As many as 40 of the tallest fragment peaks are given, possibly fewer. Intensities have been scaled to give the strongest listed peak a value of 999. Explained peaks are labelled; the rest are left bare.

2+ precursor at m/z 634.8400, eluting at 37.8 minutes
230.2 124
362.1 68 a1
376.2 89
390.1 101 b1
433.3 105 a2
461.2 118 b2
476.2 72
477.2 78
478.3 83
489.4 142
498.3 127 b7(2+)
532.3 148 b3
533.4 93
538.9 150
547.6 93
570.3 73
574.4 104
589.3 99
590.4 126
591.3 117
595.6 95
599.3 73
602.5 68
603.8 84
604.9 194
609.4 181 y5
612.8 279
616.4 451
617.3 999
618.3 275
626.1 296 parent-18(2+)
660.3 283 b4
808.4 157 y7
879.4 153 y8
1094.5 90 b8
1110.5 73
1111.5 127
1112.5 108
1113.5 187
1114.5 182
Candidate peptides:
  [TMT6plex]-C[Carbamidomethyl]AAQPHTVR - 0.99
PTMs: a TMT 6/10/11-plex tag on the N-terminus and carbamidomethylation on C1; Molecular formula: C50[13C]4H90N17[15N]O15S; Calculated monoisotopic mass: 1267.6658 Da; Error: -0.3 ppm; Intensity explained: 28%; Bonds covered: 6 of 8; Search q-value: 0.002; Protein match: S1 RNA-binding domain-containing protein 1 (SRBD1, Q8N5C6); Position in protein: 120-128; Species: Homo sapiens; Residues whose order the peaks leave open: P5-T7

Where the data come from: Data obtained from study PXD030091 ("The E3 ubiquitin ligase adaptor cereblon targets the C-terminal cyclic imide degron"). The study covers Homo sapiens and Bos taurus. Conditions of this sample: strain: HEK293T; material: cells. The protease used was trypsin. Mass spectrometer Orbitrap Fusion Lumos, fragmentation CID. The fragment scans are low resolution (about ±0.5 m/z).